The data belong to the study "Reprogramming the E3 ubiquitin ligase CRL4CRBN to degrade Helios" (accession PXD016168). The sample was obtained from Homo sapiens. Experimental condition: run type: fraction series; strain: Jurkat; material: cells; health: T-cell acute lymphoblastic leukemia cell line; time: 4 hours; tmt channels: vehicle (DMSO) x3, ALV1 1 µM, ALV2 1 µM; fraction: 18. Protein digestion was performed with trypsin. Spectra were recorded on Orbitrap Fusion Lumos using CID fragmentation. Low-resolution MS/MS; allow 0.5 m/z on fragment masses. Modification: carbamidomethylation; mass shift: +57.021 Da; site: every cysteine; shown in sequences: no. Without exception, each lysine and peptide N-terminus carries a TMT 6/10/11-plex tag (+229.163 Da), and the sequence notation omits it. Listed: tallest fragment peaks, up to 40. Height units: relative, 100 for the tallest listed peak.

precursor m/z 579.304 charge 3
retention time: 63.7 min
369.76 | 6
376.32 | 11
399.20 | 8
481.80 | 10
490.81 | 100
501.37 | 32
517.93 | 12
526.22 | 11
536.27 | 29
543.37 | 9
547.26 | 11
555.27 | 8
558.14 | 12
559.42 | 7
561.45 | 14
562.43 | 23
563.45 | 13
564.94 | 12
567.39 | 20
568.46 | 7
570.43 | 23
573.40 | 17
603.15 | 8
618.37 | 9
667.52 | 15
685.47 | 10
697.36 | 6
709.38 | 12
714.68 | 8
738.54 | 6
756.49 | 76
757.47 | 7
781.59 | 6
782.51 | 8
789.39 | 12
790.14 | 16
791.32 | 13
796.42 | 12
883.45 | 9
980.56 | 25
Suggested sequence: TGIPSAPSSFYSHR, probability 99%
PTMs: only the fixed ones | Formula: C75[13C]4H119N20[15N]O23 | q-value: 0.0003 | Residues the ladder does not order: T1-I3, P4-S5, S12-H13
Ions assigned:
- y3, 399.20
- y8-18^2, 481.80
- y8^2, 490.81
- b3, 501.37
- y9^2, 526.22
- y4, 562.43
- precursor-18^3, 573.40
- y11^2, 618.37
- b5-18, 667.52
- b5, 685.47
- y5, 709.38
- b6-18, 738.54
- b6, 756.49
- b6 13C, 757.47
- b13^2, 781.59
- y6, 796.42
- y7, 883.45
- y8, 980.56